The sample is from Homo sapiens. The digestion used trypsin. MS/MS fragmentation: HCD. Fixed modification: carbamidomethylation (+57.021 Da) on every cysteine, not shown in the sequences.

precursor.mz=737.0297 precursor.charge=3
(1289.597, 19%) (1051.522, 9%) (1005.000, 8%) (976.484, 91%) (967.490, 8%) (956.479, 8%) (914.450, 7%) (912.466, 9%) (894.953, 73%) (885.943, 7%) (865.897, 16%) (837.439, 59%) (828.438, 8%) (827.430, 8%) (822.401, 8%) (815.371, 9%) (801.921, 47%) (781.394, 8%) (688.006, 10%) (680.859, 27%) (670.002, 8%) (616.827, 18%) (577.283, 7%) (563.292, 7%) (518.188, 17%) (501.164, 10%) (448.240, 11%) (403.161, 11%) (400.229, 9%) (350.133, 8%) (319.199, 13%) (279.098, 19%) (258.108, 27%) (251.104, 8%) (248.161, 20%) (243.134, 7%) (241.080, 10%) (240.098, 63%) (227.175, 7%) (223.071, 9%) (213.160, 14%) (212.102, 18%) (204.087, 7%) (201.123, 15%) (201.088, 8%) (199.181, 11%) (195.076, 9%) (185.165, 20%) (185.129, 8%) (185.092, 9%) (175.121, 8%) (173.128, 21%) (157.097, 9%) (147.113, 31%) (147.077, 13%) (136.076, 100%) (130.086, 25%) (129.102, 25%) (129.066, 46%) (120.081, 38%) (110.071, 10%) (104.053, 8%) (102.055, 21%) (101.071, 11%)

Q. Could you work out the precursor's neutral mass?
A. That works out to 2208.067 Da: (m/z − 1.00728) × 3.

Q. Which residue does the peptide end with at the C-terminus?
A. Lysine [K].

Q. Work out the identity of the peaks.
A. immonium Q 101.071, a1 102.055, y1-18 129.102, y1-17 130.086, immonium Y 136.076, y1 147.113, AL internal 185.129, AE internal 201.088, b2-18 240.098, b2-17 241.080, EL internal 243.134, y2 248.161, YD-28 internal 251.104, b2 258.108, YD internal 279.098, y3 319.199, YDA internal 350.133, b3-18 403.161, y4 448.240, b4-18 518.188, y5 577.283, y11^2 616.827, y12^2 680.859, y14^2 801.921, y15-18^2 828.438, y15^2 837.439, y16-18^2 885.943, y16^2 894.953, y17^2 976.484

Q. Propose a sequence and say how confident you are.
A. EQYDAELQALRESVEEATK
Estimated probability: 0.99